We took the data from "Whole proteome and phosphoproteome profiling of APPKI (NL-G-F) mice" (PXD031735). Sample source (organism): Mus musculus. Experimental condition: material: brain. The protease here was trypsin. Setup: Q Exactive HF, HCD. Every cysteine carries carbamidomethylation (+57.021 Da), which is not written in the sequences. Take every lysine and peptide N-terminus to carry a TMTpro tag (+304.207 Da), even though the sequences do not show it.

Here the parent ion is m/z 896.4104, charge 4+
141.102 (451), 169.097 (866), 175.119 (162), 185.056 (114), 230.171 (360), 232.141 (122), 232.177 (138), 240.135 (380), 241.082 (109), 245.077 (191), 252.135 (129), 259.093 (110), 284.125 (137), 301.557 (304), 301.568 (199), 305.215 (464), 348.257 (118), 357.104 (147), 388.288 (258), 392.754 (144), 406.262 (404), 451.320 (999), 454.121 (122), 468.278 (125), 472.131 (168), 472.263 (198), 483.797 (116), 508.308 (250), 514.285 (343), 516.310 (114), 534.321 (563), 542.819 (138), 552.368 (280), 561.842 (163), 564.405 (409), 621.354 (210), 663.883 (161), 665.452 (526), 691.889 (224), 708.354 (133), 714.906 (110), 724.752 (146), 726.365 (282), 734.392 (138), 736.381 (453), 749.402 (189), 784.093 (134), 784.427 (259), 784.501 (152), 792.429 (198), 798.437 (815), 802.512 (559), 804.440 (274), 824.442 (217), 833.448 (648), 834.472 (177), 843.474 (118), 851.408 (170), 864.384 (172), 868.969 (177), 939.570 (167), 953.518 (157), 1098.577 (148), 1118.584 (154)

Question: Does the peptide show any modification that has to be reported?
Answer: Yes. To be listed: phosphorylation on S6.

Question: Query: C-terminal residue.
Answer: K, lysine.

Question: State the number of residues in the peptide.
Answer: Peptide length = 27 residues.

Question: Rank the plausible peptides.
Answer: TQSDDS[Phospho]GDDDEEPAAPADNSELHHTLK [confident]

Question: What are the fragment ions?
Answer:
  451.32 y1
  833.45 y12^2
  534.32 b2
  802.51 y4
  665.45 y3
  305.22 intact tag
  736.38 b4
  564.41 y2
  406.26 b1
  240.14 internal PAA
  691.89 y9^2
  824.44 y12-H2O^2
  621.35 b3
  749.40 y10^2
  868.97 y13^2
  851.41 b5
  939.57 y5
  784.50 y4-H2O
  392.75 y4-H2O^2
  284.13 internal PAD
  516.31 b2-H2O

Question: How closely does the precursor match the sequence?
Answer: The m/z calculates to 896.4055, so the error is +5.5 ppm.

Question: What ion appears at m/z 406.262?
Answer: At m/z 406.262 the ion is b1, which denotes the first residue (T), charge 1+.

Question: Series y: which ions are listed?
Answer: y1, y2, y3, y4, y5, y9, y10, y12 and y13.